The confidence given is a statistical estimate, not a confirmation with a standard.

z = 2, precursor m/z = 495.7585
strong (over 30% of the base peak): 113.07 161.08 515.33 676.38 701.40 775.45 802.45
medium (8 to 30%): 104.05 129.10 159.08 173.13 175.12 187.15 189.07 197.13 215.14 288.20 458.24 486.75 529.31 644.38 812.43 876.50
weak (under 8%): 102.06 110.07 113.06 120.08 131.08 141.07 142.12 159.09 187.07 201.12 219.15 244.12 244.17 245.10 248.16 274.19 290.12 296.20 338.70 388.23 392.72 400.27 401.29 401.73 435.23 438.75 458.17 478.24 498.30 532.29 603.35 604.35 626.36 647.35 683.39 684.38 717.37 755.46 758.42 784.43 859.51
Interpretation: GMTGENLLR - near certain
Modified residues: none; Molecular formula: C40H71N13O14S; Calculated mass: 989.4964 Da; Precursor error: +6.1 ppm; Protein: Small ribosomal subunit protein uS4 (rpsD, A0A8S0XVB0); Location: 87-95; Observed mass: 989.502 Da
Interpreted peaks: 102.06 = imm(E), 104.05 = imm(M), 131.08 = TG-CO internal, 141.07 = TG-H2O internal, 159.08 = TG internal, 161.08 = a2, 175.12 = y1, 187.07 = GE internal, 189.07 = b2, 288.20 = y2, 290.12 = b3, 392.72 = y7-H2O++, 401.29 = y3, 401.73 = y7++, 458.17 = b5-H2O, 458.24 = y8-H2O++, 486.75 = precursor-H2O++, 498.30 = y4-NH3, 515.33 = y4, 626.36 = y5-H2O, 644.38 = y5, 683.39 = y6-H2O, 701.40 = y6, 784.43 = y7-H2O, 802.45 = y7
Probably mixed in: ITVFERPK/2 at m/z 495.30, with 215.14 = b2, 244.17 = y2, 400.27 = y3, 529.31 = y4, 676.38 = y5, 775.45 = y6, 876.50 = y7

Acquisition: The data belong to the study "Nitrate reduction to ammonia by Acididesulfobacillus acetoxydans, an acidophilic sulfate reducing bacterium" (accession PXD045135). organism=Acididesulfobacillus acetoxydans. The sample: strain: DSM 29876; material: cells; medium: anoxic basal medium with glycerol and yeast extract; time: mid-exponential phase; treatment: sulfate as electron acceptor (20 mM sulfate). Digest: trypsin. Fragmentation by HCD; spectra measured on Orbitrap Exploris 480.